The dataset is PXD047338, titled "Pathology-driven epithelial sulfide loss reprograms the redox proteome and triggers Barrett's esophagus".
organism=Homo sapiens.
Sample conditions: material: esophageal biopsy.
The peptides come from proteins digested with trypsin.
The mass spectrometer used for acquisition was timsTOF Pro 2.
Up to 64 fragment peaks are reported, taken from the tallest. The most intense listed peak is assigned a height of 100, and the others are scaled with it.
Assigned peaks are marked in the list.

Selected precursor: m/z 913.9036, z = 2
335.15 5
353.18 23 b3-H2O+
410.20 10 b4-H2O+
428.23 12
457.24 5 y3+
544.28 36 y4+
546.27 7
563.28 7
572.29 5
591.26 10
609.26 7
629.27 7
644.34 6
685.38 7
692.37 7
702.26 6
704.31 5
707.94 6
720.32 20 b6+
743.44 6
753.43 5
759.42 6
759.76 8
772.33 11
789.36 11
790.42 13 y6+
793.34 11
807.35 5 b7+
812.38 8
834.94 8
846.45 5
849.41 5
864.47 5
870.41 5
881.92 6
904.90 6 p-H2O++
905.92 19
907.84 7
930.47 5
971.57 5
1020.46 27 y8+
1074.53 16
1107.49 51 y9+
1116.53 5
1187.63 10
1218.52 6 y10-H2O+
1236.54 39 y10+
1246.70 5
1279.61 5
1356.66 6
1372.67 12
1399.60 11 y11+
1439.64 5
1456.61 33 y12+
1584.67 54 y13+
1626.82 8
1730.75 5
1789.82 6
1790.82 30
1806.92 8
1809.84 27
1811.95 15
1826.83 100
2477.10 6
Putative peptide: ELQGYESN[Deamidated]DFVSYFK (confidence 95%)
PTMs: deamidation on N8
Chemical formula: C84H115N17O29
Explained intensity: 40%
Cleavages seen: 9 of 14
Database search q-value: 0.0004
From protein: Scinderin (SCIN, Q9Y6U3)
Protein positions: 98-112
Protein's organism: Homo sapiens
Precursor neutral mass: 1825.793 Da